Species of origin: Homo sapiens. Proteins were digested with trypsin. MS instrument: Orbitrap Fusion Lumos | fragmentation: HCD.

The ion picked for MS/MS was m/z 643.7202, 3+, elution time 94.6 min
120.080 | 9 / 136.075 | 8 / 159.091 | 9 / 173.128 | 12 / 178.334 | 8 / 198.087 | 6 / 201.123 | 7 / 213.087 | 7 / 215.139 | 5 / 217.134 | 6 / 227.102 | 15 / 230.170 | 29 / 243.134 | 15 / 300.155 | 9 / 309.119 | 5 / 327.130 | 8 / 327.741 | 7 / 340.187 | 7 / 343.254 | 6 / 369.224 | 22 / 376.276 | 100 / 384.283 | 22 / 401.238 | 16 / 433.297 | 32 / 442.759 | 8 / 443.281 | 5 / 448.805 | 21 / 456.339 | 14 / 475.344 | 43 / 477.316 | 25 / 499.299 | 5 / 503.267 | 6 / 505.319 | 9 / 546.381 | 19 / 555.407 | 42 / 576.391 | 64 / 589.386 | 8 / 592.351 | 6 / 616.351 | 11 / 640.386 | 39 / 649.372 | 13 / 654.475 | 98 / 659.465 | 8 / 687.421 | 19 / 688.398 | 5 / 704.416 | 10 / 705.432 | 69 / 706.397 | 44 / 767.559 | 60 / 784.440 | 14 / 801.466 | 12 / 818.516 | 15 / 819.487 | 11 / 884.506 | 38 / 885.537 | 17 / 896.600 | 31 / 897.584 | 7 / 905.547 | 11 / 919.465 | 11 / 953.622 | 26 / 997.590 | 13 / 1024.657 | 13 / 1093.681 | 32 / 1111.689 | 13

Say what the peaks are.
376.276 y1
505.319 y2
592.351 y3
649.372 y4
706.397 y5
640.386 b4
884.506 b6
997.590 b7
801.466 y6-H2O
401.238 y6-H2O²⁺
120.080 F immonium
230.170 intact tag

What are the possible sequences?
[+229.1629]-EAPLPFILLGGSEK[+229.1629]
How sure: 0.99
Looks chimeric with: [+229.1629]-LIVVLEGASLETVK[+229.1629], charge 3, m/z 643.74; its peaks: b2 456.339, y2 475.344, b3 555.407, y3 576.391, b4 654.475, y4 705.432, b5 767.559, y5 818.516, b6 896.600, y6 905.547, b7 953.622, b8 1024.657, b9 1111.689